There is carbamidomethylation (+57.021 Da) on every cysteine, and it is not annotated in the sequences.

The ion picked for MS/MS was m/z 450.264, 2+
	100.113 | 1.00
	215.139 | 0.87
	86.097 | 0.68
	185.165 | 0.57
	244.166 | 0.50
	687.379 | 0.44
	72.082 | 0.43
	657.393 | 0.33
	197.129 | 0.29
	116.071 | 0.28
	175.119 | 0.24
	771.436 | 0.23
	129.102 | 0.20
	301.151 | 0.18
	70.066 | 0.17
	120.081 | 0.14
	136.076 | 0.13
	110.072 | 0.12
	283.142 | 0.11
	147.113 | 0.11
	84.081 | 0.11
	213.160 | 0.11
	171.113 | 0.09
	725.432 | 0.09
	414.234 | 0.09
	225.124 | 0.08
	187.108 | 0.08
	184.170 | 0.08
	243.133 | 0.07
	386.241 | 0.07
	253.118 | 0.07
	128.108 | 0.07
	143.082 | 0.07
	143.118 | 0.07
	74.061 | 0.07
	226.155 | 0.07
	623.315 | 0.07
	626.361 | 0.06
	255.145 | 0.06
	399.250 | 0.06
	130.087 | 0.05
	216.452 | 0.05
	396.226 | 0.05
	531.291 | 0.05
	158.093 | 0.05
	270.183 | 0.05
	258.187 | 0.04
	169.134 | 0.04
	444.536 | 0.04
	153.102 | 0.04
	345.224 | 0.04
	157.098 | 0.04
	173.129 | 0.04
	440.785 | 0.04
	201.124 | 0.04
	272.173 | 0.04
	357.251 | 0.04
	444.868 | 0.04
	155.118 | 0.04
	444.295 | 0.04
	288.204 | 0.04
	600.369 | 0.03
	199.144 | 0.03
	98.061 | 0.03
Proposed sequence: [Acetyl]-TVGATALPK
Assignment confidence: fairly high, 85%
Modifications: acetylation on the N-terminus | Molecular formula: C40H70N10O13 | Share of listed intensity explained: 45% | Cleavages seen: 5 of 8 | Order not fixed by the main ion series: T1-V2, A4-A6
Identified fragments:
	100.113 | 1.00 (?)
	215.139 | 0.87 (a(2))
	86.097 | 0.68 (Imm-L/I)
	185.165 | 0.57 (?)
	244.166 | 0.50 (y(2))
	687.379 | 0.44 (?)
	72.082 | 0.43 (Imm-V)
	657.393 | 0.33 (y(7))
	197.129 | 0.29 (?)
	116.071 | 0.28 (a(1))
	175.119 | 0.24 (?)
	771.436 | 0.23 (?)
	129.102 | 0.20 (y(1)-H2O)
	301.151 | 0.18 (internal GATA)
	70.066 | 0.17 (Imm-P)
	120.081 | 0.14 (?)
	136.076 | 0.13 (?)
	110.072 | 0.12 (?)
	283.142 | 0.11 (?)
	147.113 | 0.11 (y(1))
	84.081 | 0.11 (Imm-K-NH3)
	213.160 | 0.11 (?)
	171.113 | 0.09 (?)
	725.432 | 0.09 (?)
	414.234 | 0.09 (?)
	225.124 | 0.08 (b(2)-H2O)
	187.108 | 0.08 (?)
	184.170 | 0.08 (?)
	243.133 | 0.07 (b(2))
	386.241 | 0.07 (?)
	253.118 | 0.07 (?)
	128.108 | 0.07 (?)
	143.082 | 0.07 (?)
	143.118 | 0.07 (?)
	74.061 | 0.07 (Imm-T)
	226.155 | 0.07 (y(2)-H2O)
	623.315 | 0.07 (?)
	626.361 | 0.06 (?)
	255.145 | 0.06 (?)
	399.250 | 0.06 (?)
	130.087 | 0.05 (y(1)-NH3)
	216.452 | 0.05 (?)
	396.226 | 0.05 (?)
	531.291 | 0.05 (?)
	158.093 | 0.05 (?)
	270.183 | 0.05 (?)
	258.187 | 0.04 (?)
	169.134 | 0.04 (?)
	444.536 | 0.04 (?)
	153.102 | 0.04 (?)
	345.224 | 0.04 (?)
	157.098 | 0.04 (?)
	173.129 | 0.04 (?)
	440.785 | 0.04 (?)
	201.124 | 0.04 (?)
	272.173 | 0.04 (?)
	357.251 | 0.04 (y(3))
	444.868 | 0.04 (?)
	155.118 | 0.04 (?)
	444.295 | 0.04 (?)
	288.204 | 0.04 (?)
	600.369 | 0.03 (y(6))
	199.144 | 0.03 (?)
	98.061 | 0.03 (?)

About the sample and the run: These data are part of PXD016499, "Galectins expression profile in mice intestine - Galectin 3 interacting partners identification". The sample derives from Mus musculus. Sample details: strain: C57BL/6; material: jejunum enterocytes. The digesting enzyme was trypsin. Ions fragmented via HCD.